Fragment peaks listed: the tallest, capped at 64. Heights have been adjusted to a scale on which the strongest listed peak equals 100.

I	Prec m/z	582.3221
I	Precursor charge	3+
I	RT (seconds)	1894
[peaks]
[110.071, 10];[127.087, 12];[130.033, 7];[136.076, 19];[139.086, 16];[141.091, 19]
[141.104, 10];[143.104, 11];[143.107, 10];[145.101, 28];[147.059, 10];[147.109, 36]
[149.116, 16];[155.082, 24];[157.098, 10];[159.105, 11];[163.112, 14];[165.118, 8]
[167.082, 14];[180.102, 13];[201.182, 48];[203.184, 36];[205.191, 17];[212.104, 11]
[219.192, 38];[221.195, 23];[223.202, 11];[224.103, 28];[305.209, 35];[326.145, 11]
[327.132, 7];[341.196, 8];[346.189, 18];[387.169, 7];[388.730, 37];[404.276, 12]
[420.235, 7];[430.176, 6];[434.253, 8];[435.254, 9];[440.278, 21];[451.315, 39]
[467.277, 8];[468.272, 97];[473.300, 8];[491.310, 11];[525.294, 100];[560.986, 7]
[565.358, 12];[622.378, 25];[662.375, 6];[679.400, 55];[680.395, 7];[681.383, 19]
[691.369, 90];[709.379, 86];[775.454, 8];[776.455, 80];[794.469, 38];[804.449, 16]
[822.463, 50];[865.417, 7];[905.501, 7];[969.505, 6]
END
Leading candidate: [+304.2054]-YGPSLM[+15.9949]PGGNK[+304.2054], firm
Mods: an iTRAQ 8-plex tag on the N-terminus, oxidation on M6 and an iTRAQ 8-plex tag on K11
Share of listed intensity explained: 61%
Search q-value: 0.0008
Stretches of unproven order: P3-S4
Labelled peaks: 127.087 internal GP-CO; 136.076 Y immonium; 155.082 internal GP; 212.104 internal PGG; 305.209 cleaved tag; 326.145 internal PGGN; 388.730 y5 2+; 440.278 a1; 451.315 y1; 468.272 b1; 525.294 b2; 560.986 precursor-CH4SO 3+; 565.358 y2; 622.378 y3; 662.375 y4-NH3; 679.400 y4; 681.383 a4; 691.369 b4-H2O; 709.379 b4; 776.455 y5; 794.469 a5; 804.449 b5-H2O; 822.463 b5; 905.501 b6-CH4SO; 969.505 b6

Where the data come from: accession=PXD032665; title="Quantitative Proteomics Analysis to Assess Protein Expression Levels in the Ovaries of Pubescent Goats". Origin (species): Capra hircus. Sample details: strain: Anhui white goat; material: ovary; itraq mix: prepubertal and pubertal ovaries. Enzyme: trypsin. The experiment used Q Exactive HF as its mass spectrometer.